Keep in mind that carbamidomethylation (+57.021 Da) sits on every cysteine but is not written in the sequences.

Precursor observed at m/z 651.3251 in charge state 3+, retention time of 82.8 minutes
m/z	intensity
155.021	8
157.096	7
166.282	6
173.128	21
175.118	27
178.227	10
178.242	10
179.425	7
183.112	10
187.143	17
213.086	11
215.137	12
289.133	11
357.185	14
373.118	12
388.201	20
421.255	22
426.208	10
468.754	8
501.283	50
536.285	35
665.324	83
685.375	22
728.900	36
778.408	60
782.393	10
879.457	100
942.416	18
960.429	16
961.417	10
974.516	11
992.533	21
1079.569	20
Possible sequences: {"CKVIPDCSLTLEDFVR": "99%"}
Chemical formula: C84H138N22O27S2; Calculated monoisotopic mass: 1950.9543 Da; Error: -0.4 ppm; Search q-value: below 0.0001; Taxon: Mus musculus; Stretches of unproven order: C1-K2, P5-D6, F14-V15
Peak identities:
155.021	8	?
157.096	7	?
166.282	6	?
173.128	21	?
175.118	27	y1
178.227	10	?
178.242	10	?
179.425	7	?
183.112	10	?
187.143	17	int. LT-CO
213.086	11	int. PD
215.137	12	int. LT
289.133	11	b2
357.185	14	b6++
373.118	12	int. PDC
388.201	20	b3
421.255	22	y3
426.208	10	?
468.754	8	?
501.283	50	b4
536.285	35	y4
665.324	83	y5
685.375	22	?
728.900	36	?
778.408	60	y6
782.393	10	?
879.457	100	y7
942.416	18	b8-H2O
960.429	16	b8
961.417	10	?
974.516	11	?
992.533	21	y8
1079.569	20	y9

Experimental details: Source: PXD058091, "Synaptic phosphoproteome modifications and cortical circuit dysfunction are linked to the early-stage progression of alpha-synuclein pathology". Sample: Mus musculus. Experimental condition: strain: C57; material: sensorimotor cortex homogenate; treatment: alpha-synuclein preformed fibrils; time: 3 months post-injection; extract: phosphopeptide enrichment (PolyMAC). Peptides were produced with trypsin as the protease. Mass spectrometer: Orbitrap Fusion Lumos. Fragmentation method: HCD.